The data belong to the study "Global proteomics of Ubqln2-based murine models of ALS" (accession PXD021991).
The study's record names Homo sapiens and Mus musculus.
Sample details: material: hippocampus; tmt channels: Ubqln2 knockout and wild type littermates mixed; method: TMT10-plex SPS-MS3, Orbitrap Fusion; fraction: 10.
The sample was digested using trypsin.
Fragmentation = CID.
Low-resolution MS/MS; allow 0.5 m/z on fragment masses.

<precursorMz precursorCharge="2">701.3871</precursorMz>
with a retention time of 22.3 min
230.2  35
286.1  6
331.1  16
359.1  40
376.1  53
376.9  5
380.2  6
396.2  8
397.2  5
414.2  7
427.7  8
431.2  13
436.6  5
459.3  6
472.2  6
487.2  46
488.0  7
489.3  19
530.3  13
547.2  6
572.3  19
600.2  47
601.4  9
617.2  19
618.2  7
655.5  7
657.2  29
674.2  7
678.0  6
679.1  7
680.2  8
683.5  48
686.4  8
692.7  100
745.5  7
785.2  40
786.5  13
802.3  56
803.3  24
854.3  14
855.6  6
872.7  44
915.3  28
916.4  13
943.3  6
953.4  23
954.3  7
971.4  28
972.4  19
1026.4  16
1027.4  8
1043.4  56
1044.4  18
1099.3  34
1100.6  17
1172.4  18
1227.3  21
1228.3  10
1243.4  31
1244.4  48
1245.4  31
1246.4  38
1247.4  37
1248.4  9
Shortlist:
* (+229.16)-EQLGQSVQQR	99%
Molecular formula: C55[13C]4H101N18[15N]O20
Monoisotopic mass: 1400.7575 Da
Error: +1.5 ppm
Share of listed intensity explained: 56%
Measured neutral mass: 1400.760 Da
Stretches of unproven order: Q9-R10
Fragment ions:
431.2: y3
530.3: y4
617.2: y5
802.3: y7
915.3: y8
1043.4: y9
359.1: b1
487.2: b2
600.2: b3
657.2: b4
785.2: b5
971.4: b7
1099.3: b8
286.1: y2-NH3
414.2: y3-NH3
1026.4: y9-NH3
854.3: b6-H2O
953.4: b7-H2O
331.1: a1
459.3: a2
572.3: a3
692.7: prec-H2O++
488.0: b2 13C
601.4: b3 13C
618.2: y5 13C
803.3: y7 13C
916.4: y8 13C
972.4: b7 13C
1027.4: y9-NH3 13C
1044.4: y9 13C